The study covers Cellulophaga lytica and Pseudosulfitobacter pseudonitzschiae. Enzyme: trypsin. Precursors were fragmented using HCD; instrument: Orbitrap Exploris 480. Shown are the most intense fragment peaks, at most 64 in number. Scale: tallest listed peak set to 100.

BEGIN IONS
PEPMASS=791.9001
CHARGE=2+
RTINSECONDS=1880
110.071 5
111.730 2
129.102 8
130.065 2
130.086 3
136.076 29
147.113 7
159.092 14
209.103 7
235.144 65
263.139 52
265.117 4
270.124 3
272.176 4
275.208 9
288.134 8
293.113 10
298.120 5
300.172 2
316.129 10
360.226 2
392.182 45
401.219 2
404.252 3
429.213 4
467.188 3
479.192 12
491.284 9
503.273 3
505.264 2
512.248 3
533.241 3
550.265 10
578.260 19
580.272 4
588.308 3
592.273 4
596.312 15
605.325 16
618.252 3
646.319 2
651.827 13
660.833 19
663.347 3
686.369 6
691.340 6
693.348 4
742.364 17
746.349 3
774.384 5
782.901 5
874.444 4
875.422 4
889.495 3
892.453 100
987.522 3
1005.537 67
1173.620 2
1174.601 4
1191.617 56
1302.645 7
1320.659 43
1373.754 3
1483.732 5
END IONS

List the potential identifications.
#1 VYEWITWNSEKK, 0.99

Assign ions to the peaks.
129.102 [y1-H2O] | 130.086 [y1-NH3] | 136.076 [immonium Y] | 147.113 [y1] | 159.092 [immonium W] | 235.144 [a2] | 263.139 [b2] | 265.117 [internal-YE-CO] | 270.124 [internal-TW-H2O] | 272.176 [internal-WI-CO] | 275.208 [y2] | 288.134 [internal-TW] | 293.113 [internal-YE] | 298.120 [internal-EW-H2O] | 300.172 [internal-WI] | 316.129 [internal-EW] | 392.182 [b3] | 401.219 [internal-WIT] | 404.252 [y3] | 429.213 [internal-EWI] | 479.192 [internal-YEW] | 491.284 [y4] | 503.273 [y8 2+] | 550.265 [a4] | 578.260 [b4] | 592.273 [internal-YEWI] | 596.312 [y9 2+] | 605.325 [y5] | 651.827 [y10-H2O 2+] | 660.833 [y10 2+] | 663.347 [a5] | 691.340 [b5] | 742.364 [y11 2+] | 774.384 [b6-H2O] | 782.901 [parent-H2O 2+] | 874.444 [y7-H2O] | 875.422 [y7-NH3] | 892.453 [y7] | 987.522 [y8-H2O] | 1005.537 [y8] | 1191.617 [y9] | 1302.645 [y10-H2O] | 1320.659 [y10] | 1483.732 [y11]
Further peaks fit a co-eluting peptide: HAEELISTLDLNVK [z=2] - 209.103 [b2] | 360.226 [y3] | 467.188 [b4] | 580.272 [b5] | 889.495 [y8] | 1373.754 [y12]